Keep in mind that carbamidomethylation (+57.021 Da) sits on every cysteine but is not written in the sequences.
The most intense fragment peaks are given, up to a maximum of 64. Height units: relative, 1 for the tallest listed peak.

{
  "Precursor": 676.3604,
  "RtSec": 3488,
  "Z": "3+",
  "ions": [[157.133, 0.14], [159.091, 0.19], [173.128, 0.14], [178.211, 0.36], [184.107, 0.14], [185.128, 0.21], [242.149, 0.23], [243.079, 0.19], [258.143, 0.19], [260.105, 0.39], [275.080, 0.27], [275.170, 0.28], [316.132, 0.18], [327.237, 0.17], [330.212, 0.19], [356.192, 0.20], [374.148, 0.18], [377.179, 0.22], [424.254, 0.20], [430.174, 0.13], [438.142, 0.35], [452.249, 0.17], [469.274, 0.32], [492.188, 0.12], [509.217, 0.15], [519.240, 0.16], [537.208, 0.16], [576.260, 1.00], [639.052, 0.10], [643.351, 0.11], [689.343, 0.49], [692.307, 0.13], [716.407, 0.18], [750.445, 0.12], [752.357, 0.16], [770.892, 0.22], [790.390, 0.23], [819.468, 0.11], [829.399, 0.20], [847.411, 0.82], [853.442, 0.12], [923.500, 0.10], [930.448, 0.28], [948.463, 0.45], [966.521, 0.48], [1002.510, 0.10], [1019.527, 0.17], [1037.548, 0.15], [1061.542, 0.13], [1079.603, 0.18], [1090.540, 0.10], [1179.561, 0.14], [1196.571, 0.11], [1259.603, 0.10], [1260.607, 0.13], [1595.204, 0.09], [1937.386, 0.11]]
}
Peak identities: 157.13 = a2 | 185.13 = b2 | 242.15 = b3 | 258.14 = y2-NH3 | 275.17 = y2 | 356.19 = int AGLN | 452.25 = b5-NH3 | 469.27 = b5 | 519.24 = y4 | 576.26 = y5 | 689.34 = y6 | 750.45 = b8 | 770.89 = y15-H2O²⁺ | 790.39 = y7 | 819.47 = b9-H2O | 829.40 = y8-H2O | 847.41 = y8 | 930.45 = y9-H2O | 948.46 = y9 | 966.52 = b10 | 1061.54 = y10 | 1079.60 = b11 | 1259.60 = y12-H2O | 1260.61 = y12-H2O M+1
Call: LAGLNPLASELTGTIGEDQK (confidence 99%)
Modifications: none
Molecular formula: C87H147N23O32
Intensity explained: 55%
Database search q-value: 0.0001
Species: Mycolicibacterium smegmatis
Residues the ladder does not order: L1-A2, L4-N5, P6-A8, S9-E10, E17-D18, Q19-K20

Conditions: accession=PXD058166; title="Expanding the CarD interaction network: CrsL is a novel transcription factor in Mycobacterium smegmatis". The sample under study is from Mycolicibacterium smegmatis. Recorded for this sample: material: cells; genotype: ApeB-FLAG; treatment: anhydrotetracycline induction; dose: 10 ng/mL anhydrotetracycline; time: stationary phase (24 h); medium: Middlebrook 7H9 with 0.2% glycerol and 0.05% Tween 80; extract: anti-FLAG immunoprecipitation eluate. The proteins underwent trypsin digestion. Measured on Orbitrap Fusion Lumos (HCD).